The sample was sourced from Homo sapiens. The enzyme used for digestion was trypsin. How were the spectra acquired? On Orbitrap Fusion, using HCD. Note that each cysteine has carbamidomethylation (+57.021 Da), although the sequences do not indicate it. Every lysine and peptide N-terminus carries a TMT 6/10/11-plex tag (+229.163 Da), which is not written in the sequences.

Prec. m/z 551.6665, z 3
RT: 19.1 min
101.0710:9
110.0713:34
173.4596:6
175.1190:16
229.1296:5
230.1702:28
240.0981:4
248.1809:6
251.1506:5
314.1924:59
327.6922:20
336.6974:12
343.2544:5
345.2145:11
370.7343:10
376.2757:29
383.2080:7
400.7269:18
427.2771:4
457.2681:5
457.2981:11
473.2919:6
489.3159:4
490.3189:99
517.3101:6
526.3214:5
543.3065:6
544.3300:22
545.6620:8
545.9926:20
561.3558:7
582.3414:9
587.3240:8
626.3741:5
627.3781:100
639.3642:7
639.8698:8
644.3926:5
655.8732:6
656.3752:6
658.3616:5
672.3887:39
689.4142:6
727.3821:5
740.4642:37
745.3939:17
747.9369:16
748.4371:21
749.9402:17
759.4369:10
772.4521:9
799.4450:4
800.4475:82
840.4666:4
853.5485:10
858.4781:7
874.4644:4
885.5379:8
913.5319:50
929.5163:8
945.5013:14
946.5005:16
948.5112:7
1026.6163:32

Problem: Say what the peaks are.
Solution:
376.2757	y1+ +K
490.3189	y2+ +N
627.3781	y3+ +H
314.1924	y3++
740.4642	y4+ +L
370.7343	y4++
853.5485	y5+ +L
427.2771	y5++
655.8732	y10++
343.2544	b1+ +L
457.2981	b3+ +GG
544.3300	b4+ +S
672.3887	b5+ +Q
800.4475	b6+ +Q
913.5319	b7+ +L
1026.6163	b8+ +L
582.3414	b9++ +H
639.3642	b10++ +N
473.2919	y2-NH3+
526.3214	b4-H2O+
644.3926	a5+
772.4521	a6+
885.5379	a7+
545.6620	precursor-H2O+++
545.9926	precursor-NH3+++
251.1506	internal LH
101.0710	Q immonium
110.0713	H immonium
230.1702	whole tag
639.8698	b10++ isotope
656.3752	y10++ isotope

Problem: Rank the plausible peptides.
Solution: LGGSQQLLHNK
Probability correct: 0.99

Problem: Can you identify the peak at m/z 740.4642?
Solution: m/z 740.4642 is labelled y4+, which refers to the last 4 residues (LHNK), charge 1+.

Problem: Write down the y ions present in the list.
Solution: y1, y2, y3, y4, y5 and y10.

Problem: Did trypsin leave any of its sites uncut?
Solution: None.